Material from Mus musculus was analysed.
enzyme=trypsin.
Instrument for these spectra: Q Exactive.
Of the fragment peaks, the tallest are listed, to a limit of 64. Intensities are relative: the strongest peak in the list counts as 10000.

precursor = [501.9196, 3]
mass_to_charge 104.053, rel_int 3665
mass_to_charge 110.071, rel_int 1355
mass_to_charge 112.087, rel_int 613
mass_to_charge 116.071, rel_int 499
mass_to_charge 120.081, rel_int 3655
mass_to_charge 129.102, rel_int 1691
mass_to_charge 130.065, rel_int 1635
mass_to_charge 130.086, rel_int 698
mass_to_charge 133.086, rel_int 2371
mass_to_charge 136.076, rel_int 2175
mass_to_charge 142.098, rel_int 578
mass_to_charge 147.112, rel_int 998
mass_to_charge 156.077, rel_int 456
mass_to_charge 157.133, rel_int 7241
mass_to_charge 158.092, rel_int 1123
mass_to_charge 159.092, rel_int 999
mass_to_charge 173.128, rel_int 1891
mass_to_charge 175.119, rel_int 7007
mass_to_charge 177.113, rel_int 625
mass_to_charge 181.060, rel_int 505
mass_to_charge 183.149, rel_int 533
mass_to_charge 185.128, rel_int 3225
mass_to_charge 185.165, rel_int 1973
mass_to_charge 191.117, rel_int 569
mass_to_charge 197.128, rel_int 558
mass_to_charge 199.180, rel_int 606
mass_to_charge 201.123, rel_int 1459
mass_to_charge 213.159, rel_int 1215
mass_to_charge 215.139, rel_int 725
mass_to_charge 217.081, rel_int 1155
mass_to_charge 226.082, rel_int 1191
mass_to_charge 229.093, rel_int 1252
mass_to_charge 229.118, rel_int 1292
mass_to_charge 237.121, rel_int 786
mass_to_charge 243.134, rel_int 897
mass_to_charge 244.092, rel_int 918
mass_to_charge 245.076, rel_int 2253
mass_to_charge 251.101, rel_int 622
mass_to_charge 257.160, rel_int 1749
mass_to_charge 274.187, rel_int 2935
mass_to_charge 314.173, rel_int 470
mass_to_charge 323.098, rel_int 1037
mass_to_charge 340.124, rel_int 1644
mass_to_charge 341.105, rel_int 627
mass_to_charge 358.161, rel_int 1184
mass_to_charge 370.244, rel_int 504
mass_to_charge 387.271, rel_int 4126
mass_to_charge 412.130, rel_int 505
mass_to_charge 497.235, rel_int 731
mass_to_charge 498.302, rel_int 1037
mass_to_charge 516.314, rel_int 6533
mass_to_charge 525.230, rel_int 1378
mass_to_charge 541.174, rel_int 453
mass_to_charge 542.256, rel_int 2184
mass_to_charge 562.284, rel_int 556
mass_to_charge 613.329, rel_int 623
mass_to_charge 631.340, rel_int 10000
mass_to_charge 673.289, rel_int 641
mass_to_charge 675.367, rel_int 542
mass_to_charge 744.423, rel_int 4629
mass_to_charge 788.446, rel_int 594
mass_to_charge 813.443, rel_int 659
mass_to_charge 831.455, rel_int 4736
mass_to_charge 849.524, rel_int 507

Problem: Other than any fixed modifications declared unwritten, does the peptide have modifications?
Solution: None to report.

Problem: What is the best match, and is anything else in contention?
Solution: ALENNMSLDEIVR [confident, 99%]

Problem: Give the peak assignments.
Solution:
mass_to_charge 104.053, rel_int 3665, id immonium M
mass_to_charge 110.071, rel_int 1355, id ?
mass_to_charge 112.087, rel_int 613, id immonium R-NH3
mass_to_charge 116.071, rel_int 499, id ?
mass_to_charge 120.081, rel_int 3655, id ?
mass_to_charge 129.102, rel_int 1691, id ?
mass_to_charge 130.065, rel_int 1635, id ?
mass_to_charge 130.086, rel_int 698, id ?
mass_to_charge 133.086, rel_int 2371, id ?
mass_to_charge 136.076, rel_int 2175, id ?
mass_to_charge 142.098, rel_int 578, id ?
mass_to_charge 147.112, rel_int 998, id ?
mass_to_charge 156.077, rel_int 456, id ?
mass_to_charge 157.133, rel_int 7241, id a2
mass_to_charge 158.092, rel_int 1123, id y1-NH3
mass_to_charge 159.092, rel_int 999, id ?
mass_to_charge 173.128, rel_int 1891, id internal SL-CO
mass_to_charge 175.119, rel_int 7007, id y1
mass_to_charge 177.113, rel_int 625, id ?
mass_to_charge 181.060, rel_int 505, id ?
mass_to_charge 183.149, rel_int 533, id ?
mass_to_charge 185.128, rel_int 3225, id b2
mass_to_charge 185.165, rel_int 1973, id internal IV-CO
mass_to_charge 191.117, rel_int 569, id ?
mass_to_charge 197.128, rel_int 558, id ?
mass_to_charge 199.180, rel_int 606, id ?
mass_to_charge 201.123, rel_int 1459, id internal SL
mass_to_charge 213.159, rel_int 1215, id internal IV
mass_to_charge 215.139, rel_int 725, id internal LE-CO
mass_to_charge 217.081, rel_int 1155, id internal DE-CO
mass_to_charge 226.082, rel_int 1191, id internal EN-H2O
mass_to_charge 229.093, rel_int 1252, id internal NN
mass_to_charge 229.118, rel_int 1292, id internal LD
mass_to_charge 237.121, rel_int 786, id ?
mass_to_charge 243.134, rel_int 897, id internal LE
mass_to_charge 244.092, rel_int 918, id internal EN
mass_to_charge 245.076, rel_int 2253, id internal DE
mass_to_charge 251.101, rel_int 622, id ?
mass_to_charge 257.160, rel_int 1749, id y2-NH3
mass_to_charge 274.187, rel_int 2935, id y2
mass_to_charge 314.173, rel_int 470, id b3
mass_to_charge 323.098, rel_int 1037, id ?
mass_to_charge 340.124, rel_int 1644, id ?
mass_to_charge 341.105, rel_int 627, id ?
mass_to_charge 358.161, rel_int 1184, id internal LDE
mass_to_charge 370.244, rel_int 504, id y3-NH3
mass_to_charge 387.271, rel_int 4126, id y3
mass_to_charge 412.130, rel_int 505, id ?
mass_to_charge 497.235, rel_int 731, id ?
mass_to_charge 498.302, rel_int 1037, id y4-H2O
mass_to_charge 516.314, rel_int 6533, id y4
mass_to_charge 525.230, rel_int 1378, id b5-NH3
mass_to_charge 541.174, rel_int 453, id ?
mass_to_charge 542.256, rel_int 2184, id b5
mass_to_charge 562.284, rel_int 556, id ?
mass_to_charge 613.329, rel_int 623, id y5-H2O
mass_to_charge 631.340, rel_int 10000, id y5
mass_to_charge 673.289, rel_int 641, id b6
mass_to_charge 675.367, rel_int 542, id ?
mass_to_charge 744.423, rel_int 4629, id y6
mass_to_charge 788.446, rel_int 594, id ?
mass_to_charge 813.443, rel_int 659, id y7-H2O
mass_to_charge 831.455, rel_int 4736, id y7
mass_to_charge 849.524, rel_int 507, id ?

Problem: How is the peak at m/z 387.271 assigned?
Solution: m/z 387.271 = y3; the last 3 residues (IVR), charge 1+.

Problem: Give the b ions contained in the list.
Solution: b2, b3, b5 and b6.